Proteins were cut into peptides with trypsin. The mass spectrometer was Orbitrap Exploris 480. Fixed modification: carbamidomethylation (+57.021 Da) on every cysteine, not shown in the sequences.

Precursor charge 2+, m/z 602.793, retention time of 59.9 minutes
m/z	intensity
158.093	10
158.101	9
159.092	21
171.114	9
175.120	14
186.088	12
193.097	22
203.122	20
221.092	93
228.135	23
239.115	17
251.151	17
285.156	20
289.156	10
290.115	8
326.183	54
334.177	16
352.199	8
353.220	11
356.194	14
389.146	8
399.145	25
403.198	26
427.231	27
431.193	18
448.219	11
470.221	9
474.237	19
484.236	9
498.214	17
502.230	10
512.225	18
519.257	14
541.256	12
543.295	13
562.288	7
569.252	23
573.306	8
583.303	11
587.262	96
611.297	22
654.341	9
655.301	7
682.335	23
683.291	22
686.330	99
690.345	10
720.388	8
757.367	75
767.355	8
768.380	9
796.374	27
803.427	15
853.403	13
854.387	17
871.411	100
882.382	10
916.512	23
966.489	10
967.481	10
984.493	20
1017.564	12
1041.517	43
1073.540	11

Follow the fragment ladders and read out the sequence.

Precursor m/z = 602.793, charge = 2+, neutral mass = 1203.571 Da.

Take water plus a proton (19.018) as the start and read the y series from the C-terminus:
y? 326.183: +307.165 = a stretch that the mass alone does not identify
y? 427.231: +101.048 = T
y? 587.262: +160.031 = C(+57.02)
y? 686.330: +99.068 = V
y? 757.367: +71.037 = A
y? 871.411: +114.044 = N
y? 984.493: +113.082 = L/I
y? 1041.517: +57.024 = G
Delta mass, final y ion to intact peptide (MH+): 163.06 = Y

b series, read from the N-terminus, beginning at a proton (1.007):
b2 221.092: +220.085 = perhaps G + Y (order unknown)
b3 334.177: +113.085 = L/I
b4 448.219: +114.042 = N
b5 519.257: +71.038 = A

The steps fix YGLNAVCT(307.165 Da), where a mass stands for residues that they leave open. L stands for leucine or isoleucine, which have the same mass.

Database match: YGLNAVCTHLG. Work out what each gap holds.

The gap of 307.165 is HLG, calculated 307.164.
Total: 1203.571 Da calculated, 1203.571 Da from the precursor.

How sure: confident, 99%
Peak annotations: 871.411: y8; 686.330: y6; 587.262: y5; 221.092: b2; 757.367: y7; 326.183: y3; 1041.517: y10; 427.231: y4; 399.145: internal CTH; 569.252: y5-H2O; 228.135: internal LN; 193.097: a2; 984.493: y9; 285.156: internal GLN; 431.193: b4-NH3; 498.214: internal VCTH; 239.115: internal TH; 251.151: internal HL; 854.387: y8-NH3; 334.177: b3; 519.257: b5; 356.194: internal GLNA; 853.403: y8-H2O; 186.088: internal NA; 448.219: b4; 158.093: internal NA-CO; 502.230: b5-NH3; 966.489: y9-H2O; 484.236: y9-NH3^2; 171.114: y2-H2O; 352.199: internal THL